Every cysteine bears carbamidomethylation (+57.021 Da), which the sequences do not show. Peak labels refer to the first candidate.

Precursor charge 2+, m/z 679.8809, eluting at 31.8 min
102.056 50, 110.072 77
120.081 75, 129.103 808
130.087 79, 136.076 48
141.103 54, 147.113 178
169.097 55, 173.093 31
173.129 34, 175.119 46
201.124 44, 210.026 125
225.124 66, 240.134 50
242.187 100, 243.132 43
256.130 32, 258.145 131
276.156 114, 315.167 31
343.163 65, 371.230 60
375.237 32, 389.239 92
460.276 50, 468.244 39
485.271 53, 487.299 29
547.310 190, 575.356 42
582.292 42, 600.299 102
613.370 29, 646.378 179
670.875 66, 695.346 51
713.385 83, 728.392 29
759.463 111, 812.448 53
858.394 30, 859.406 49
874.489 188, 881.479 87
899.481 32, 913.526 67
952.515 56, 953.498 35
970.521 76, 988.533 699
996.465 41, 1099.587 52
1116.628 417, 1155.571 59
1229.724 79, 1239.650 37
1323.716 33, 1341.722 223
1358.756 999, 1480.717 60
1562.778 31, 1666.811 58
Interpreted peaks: 147.113 -> y1 +K; 276.156 -> y2 +E; 389.239 -> y3 +L; 460.276 -> y4 +A; 547.310 -> y5 +S; 646.378 -> y6 +V; 759.463 -> y7 +I; 874.489 -> y8 +D; 988.533 -> y9 +N; 1116.628 -> y10 +K; 243.132 -> b2 +(+42.01)-SL; 371.230 -> b3 +K; 485.271 -> b4 +N; 600.299 -> b5 +D; 713.385 -> b6 +I; 812.448 -> b7 +V; 899.481 -> b8 +S; 970.521 -> b9 +A; 129.103 -> y1-H2O; 130.087 -> y1-NH3; 258.145 -> y2-H2O; 225.124 -> b2-H2O; 468.244 -> b4-NH3; 582.292 -> b5-H2O; 881.479 -> b8-H2O; 952.515 -> b9-H2O; 953.498 -> b9-NH3; 102.056 -> a1; 670.875 -> parent-H2O(2+); 1358.756 -> parent; 242.187 -> int. LK; 343.163 -> int. NDI
Sequence: (+42.01)-SLKNDIVSALEK (prob. 99%)
Modifications: acetylation on the N-terminus
Formula: C59H103N15O21
Calculated monoisotopic mass: 1357.7453 Da
Bonds covered: 10 of 11
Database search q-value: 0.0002
Protein: Uncharacterized protein (ACA1_352500, L8GWD2)
Measured neutral mass: 1357.747 Da
Stretches of unproven order: S1-L2

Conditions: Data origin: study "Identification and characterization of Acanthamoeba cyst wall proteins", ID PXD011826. Organism of origin: Acanthamoeba castellanii str. Neff. Sample conditions: strain: Neff; material: purified mature cyst walls. The protease here was trypsin.